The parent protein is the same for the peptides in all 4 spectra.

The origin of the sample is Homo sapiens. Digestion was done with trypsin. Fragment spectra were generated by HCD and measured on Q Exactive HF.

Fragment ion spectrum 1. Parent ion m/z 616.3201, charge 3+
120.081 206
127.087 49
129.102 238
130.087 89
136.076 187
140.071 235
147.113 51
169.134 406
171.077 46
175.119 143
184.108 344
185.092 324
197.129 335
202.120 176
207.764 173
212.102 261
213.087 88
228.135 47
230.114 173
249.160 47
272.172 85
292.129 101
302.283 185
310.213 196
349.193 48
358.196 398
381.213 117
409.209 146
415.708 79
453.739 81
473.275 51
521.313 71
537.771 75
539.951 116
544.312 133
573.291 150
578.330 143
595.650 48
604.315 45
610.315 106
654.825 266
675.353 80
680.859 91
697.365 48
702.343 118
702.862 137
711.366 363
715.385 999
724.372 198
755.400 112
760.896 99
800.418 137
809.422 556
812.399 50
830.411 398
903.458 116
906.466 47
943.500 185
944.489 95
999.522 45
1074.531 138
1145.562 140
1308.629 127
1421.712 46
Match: QTPVLYAMLDHSRSTK (prob. 99%)
Assignments: 147.11 -> y_1; 578.33 -> y_5; 715.39 -> y_6; 358.20 -> y_6++; 830.41 -> y_7; 415.71 -> y_7++; 943.50 -> y_8; 1074.53 -> y_9; 537.77 -> y_9++; 1145.56 -> y_10; 573.29 -> y_10++; 1308.63 -> y_11; 654.83 -> y_11++; 1421.71 -> y_12; 711.37 -> y_12++; 760.90 -> y_13++; 809.42 -> y_14++; 539.95 -> y_14+++; 230.11 -> b_2; 129.10 -> y_1-H2O; 130.09 -> y_1-NH3; 473.28 -> y_4-H2O; 697.37 -> y_6-H2O; 349.19 -> y_6-H2O++; 812.40 -> y_7-H2O; 702.86 -> y_12-NH3++; 800.42 -> y_14-H2O++; 212.10 -> b_2-H2O; 213.09 -> b_2-NH3; 409.21 -> b_4-NH3; 521.31 -> b_5-H2O; 755.40 -> b_7-H2O; 999.52 -> b_9-H2O; 202.12 -> a_2; 610.32 -> p-H2O+++; 169.13 -> internal-PV-CO; 197.13 -> internal-PV; 310.21 -> internal-PVL; 544.31 -> internal-PVLYA; 675.35 -> internal-PVLYAM; 136.08 -> immonium Y

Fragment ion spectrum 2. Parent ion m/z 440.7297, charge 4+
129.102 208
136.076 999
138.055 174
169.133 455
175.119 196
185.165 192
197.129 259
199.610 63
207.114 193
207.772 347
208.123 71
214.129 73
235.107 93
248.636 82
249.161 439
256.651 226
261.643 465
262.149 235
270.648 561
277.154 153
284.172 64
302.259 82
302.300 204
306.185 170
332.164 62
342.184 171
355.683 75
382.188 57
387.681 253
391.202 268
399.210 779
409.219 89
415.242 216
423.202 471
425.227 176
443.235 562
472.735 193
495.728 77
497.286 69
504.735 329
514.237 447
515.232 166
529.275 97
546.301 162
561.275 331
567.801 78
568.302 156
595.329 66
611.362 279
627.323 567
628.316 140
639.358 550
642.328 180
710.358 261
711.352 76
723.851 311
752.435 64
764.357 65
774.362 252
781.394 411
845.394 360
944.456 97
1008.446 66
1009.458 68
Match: GRQTPVLYAM[Oxidation]LDHSR (prob. 99%)
Assignments: 175.12 -> y_1; 262.15 -> y_2; 399.21 -> y_3; 514.24 -> y_4; 627.32 -> y_5; 774.36 -> y_6; 387.68 -> y_6++; 845.39 -> y_7; 423.20 -> y_7++; 1008.45 -> y_8; 504.74 -> y_8++; 561.28 -> y_9++; 568.30 -> y_14+++; 214.13 -> b_2; 342.18 -> b_3; 443.24 -> b_4; 270.65 -> b_5++; 639.36 -> b_6; 752.44 -> b_7; 529.28 -> b_14+++; 382.19 -> y_3-NH3; 710.36 -> y_6-CH4SO; 355.68 -> y_6-CH4SO++; 781.39 -> y_7-CH4SO; 391.20 -> y_7-CH4SO++; 944.46 -> y_8-CH4SO; 472.74 -> y_8-CH4SO++; 495.73 -> y_8-H2O++; 425.23 -> b_4-H2O; 261.64 -> b_5-H2O++; 415.24 -> a_4; 611.36 -> a_6; 169.13 -> internal-PV-CO; 197.13 -> internal-PV; 207.11 -> internal-YA-CO; 235.11 -> internal-YA; 249.16 -> internal-LY-CO; 277.15 -> internal-LY; 332.16 -> internal-AM[Oxidation]L; 136.08 -> immonium Y; 1009.46 -> y_8 13C

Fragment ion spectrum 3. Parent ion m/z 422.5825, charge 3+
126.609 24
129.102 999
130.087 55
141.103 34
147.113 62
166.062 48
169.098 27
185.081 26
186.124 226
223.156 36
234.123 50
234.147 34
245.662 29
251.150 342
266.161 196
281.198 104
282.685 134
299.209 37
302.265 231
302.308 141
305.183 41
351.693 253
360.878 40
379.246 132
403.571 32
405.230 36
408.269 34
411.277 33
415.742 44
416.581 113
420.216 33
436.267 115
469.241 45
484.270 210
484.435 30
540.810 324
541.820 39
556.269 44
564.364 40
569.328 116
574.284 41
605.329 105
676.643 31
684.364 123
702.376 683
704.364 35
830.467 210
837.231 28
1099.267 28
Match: GKLHKPGKDASK (prob. 99%)
Assignments: 147.11 -> y_1; 234.15 -> y_2; 305.18 -> y_3; 420.22 -> y_4; 605.33 -> y_6; 702.38 -> y_7; 351.69 -> y_7++; 830.47 -> y_8; 415.74 -> y_8++; 484.27 -> y_9++; 540.81 -> y_10++; 360.88 -> y_10+++; 186.12 -> b_2; 299.21 -> b_3; 436.27 -> b_4; 564.36 -> b_5; 282.69 -> b_5++; 129.10 -> y_1-H2O; 130.09 -> y_1-NH3; 684.36 -> y_7-H2O; 169.10 -> b_2-NH3; 281.20 -> b_3-H2O; 141.10 -> b_3-H2O++; 416.58 -> p-H2O+++; 223.16 -> internal-LH-CO; 251.15 -> internal-LH; 266.16 -> internal-HK; 379.25 -> internal-KLH; 469.24 -> internal-PGKDA

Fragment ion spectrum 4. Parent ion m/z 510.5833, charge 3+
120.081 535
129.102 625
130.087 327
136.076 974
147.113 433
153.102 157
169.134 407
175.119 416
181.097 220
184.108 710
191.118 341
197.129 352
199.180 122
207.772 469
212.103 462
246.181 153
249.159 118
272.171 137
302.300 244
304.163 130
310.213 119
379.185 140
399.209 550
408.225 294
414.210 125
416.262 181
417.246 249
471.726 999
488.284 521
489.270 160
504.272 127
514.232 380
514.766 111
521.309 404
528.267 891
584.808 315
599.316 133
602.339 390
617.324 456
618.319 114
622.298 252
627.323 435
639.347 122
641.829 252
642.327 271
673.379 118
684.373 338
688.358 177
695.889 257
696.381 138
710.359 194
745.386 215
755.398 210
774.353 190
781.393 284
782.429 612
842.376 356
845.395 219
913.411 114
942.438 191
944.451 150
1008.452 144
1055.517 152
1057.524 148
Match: [Gln->pyro-Glu]-QTPVLYAM[Oxidation]LDHSR (prob. 90%)
Assignments: 175.12 -> y_1; 399.21 -> y_3; 514.23 -> y_4; 627.32 -> y_5; 774.35 -> y_6; 845.40 -> y_7; 1008.45 -> y_8; 710.36 -> y_6-CH4SO; 781.39 -> y_7-CH4SO; 944.45 -> y_8-CH4SO; 504.27 -> b_5-H2O; 136.08 -> immonium Y

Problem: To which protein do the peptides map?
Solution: Myelin protein P0 (MPZ, P25189).

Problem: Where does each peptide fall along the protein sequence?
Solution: GKLHKPGKDASK (200-211), GRQTPVLYAMLDHSR (213-227), QTPVLYAMLDHSR (215-227), QTPVLYAMLDHSRSTK (215-230).

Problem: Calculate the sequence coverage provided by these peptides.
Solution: 12% coverage, from 30 of 248 residues.